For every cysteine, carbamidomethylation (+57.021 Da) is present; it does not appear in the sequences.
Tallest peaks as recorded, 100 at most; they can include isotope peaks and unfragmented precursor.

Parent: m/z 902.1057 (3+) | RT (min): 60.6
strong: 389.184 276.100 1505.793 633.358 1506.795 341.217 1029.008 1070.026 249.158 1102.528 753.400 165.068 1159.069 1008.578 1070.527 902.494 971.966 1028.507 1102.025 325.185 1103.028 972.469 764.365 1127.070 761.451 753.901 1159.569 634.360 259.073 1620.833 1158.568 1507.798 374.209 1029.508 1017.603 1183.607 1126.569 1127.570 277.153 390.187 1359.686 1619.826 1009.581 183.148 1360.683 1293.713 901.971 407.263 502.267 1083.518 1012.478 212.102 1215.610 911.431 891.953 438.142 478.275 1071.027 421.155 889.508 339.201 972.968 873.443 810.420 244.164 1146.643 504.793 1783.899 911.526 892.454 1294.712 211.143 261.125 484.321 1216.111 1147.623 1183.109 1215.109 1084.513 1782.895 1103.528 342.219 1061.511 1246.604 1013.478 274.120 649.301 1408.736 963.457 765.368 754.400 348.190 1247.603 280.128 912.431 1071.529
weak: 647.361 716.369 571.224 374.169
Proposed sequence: M(ox)QLIM(ox)LCYNPDFEKQKPEFLK, high, 99%
Mods: oxidation on M1 and oxidation on M5; Chemical formula: C122H190N28O35S3; Calculated mass: 2703.3111 Da; Explained intensity: 71%; Bonds covered: 16 of 20; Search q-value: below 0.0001; Protein match: Glutathione S-transferase Mu 1 (Gstm1, P10649); Species: Mus musculus; Precursor neutral mass: 2703.295 Da; Order not fixed by the main ion series: M1-Q2, P17-E18, F19-K21
Peak annotations:
* 212.10 = b2-CH4SO
* 259.07 = b2-NH3
* 261.13 = internal-IM(ox)
* 274.12 = internal-LC
* 276.10 = b2
* 325.19 = b3-CH4SO
* 374.17 = internal-PEF
* 374.21 = internal-LIM(ox)
* 389.18 = b3
* 390.19 = b3 M+1
* 407.26 = y3
* 421.16 = internal-M(ox)LC
* 438.14 = internal-CYN
* 502.27 = b4
* 633.36 = y5
* 634.36 = y5 M+1
* 647.36 = y10++
* 649.30 = b5
* 753.40 = y12++
* 753.90 = y12++ M+1
* 754.40 = y12++ M+2
* 761.45 = y6
* 810.42 = y13++
* 889.51 = y7
* 891.95 = y14++
* 892.45 = y14++ M+1
* 963.46 = y15-NH3++
* 971.97 = y15++
* 972.47 = y15++ M+1
* 972.97 = y15++ M+2
* 1017.60 = y8
* 1028.51 = y16++
* 1029.01 = y16++ M+1
* 1029.51 = y16++ M+2
* 1070.03 = y17-CH4SO++
* 1070.53 = y17-CH4SO++ M+1
* 1071.03 = y17-CH4SO++ M+2
* 1071.53 = y17-CH4SO++ M+3
* 1102.03 = y17++
* 1102.53 = y17++ M+1
* 1103.03 = y17++ M+2
* 1103.53 = y17++ M+3
* 1126.57 = y18-CH4SO++
* 1127.07 = y18-CH4SO++ M+1
* 1127.57 = y18-CH4SO++ M+2
* 1146.64 = y9
* 1158.57 = y18++
* 1159.07 = y18++ M+1
* 1159.57 = y18++ M+2
* 1183.11 = y19-CH4SO++
* 1183.61 = y19-CH4SO++ M+1
* 1215.11 = y19++
* 1215.61 = y19++ M+1
* 1216.11 = y19++ M+2
* 1293.71 = y10
* 1294.71 = y10 M+1
* 1408.74 = y11
* 1505.79 = y12
* 1506.80 = y12 M+1
* 1507.80 = y12 M+2
* 1619.83 = y13
* 1620.83 = y13 M+1
* 1782.90 = y14
* 1783.90 = y14 M+1

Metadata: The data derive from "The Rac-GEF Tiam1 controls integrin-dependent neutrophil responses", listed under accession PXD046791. Sample organism: Mus musculus. Sample conditions: material: neutrophils; treatment: fMLP; bait GST-Rac1-G15A; extract: GST-Rac1-G15A pull-down, high-pH reversed-phase fractions. Digested with trypsin. Instrument: Orbitrap Fusion Lumos (fragmentation by HCD).